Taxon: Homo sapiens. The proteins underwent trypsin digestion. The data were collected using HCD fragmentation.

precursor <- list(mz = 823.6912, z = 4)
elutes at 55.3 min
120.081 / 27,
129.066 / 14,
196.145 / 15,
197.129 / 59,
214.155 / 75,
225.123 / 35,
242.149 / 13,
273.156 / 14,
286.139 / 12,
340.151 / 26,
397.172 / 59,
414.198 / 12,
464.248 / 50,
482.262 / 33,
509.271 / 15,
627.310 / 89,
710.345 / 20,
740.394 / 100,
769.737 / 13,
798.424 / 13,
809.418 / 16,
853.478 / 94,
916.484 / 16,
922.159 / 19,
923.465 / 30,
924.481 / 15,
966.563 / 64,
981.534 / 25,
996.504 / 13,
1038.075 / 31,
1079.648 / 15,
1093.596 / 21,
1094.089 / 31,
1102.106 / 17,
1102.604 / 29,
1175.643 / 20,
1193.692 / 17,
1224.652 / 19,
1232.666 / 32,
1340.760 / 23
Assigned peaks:
y4: 464.248
y5 +Y: 627.310
y6 +L: 740.394
y7 +I: 853.478
y8 +L: 966.563
y9 +I: 1079.648
y10 +N: 1193.692
y11 +F: 1340.760
y16²⁺: 981.534
y17²⁺ +L: 1038.075
y18²⁺ +Q: 1102.106
y19²⁺ +F: 1175.643
y20²⁺ +N: 1232.666
y24³⁺: 922.159
b2 +QI: 242.149
b4 +DG: 414.198
y18-NH3²⁺: 1093.596
b2-NH3: 225.123
b3-NH3: 340.151
b4-NH3: 397.172
b5-H2O: 509.271
b8-H2O: 710.345
b9-H2O: 809.418
b10-H2O: 923.465
a2: 214.155
internal IDG: 286.139
imm. F: 120.081
y18-NH3²⁺ M+1: 1094.089
y18²⁺ M+1: 1102.604
Suggested sequence: QIDGIGSGVNFQLNNQHKFNILILYSTTR at M+1
Confidence: probable
Modifications: none
Formula: C147H232N42O44
Calculated mass: 3289.7208 Da
Measured neutral mass: 3290.736 Da (M+1 peak)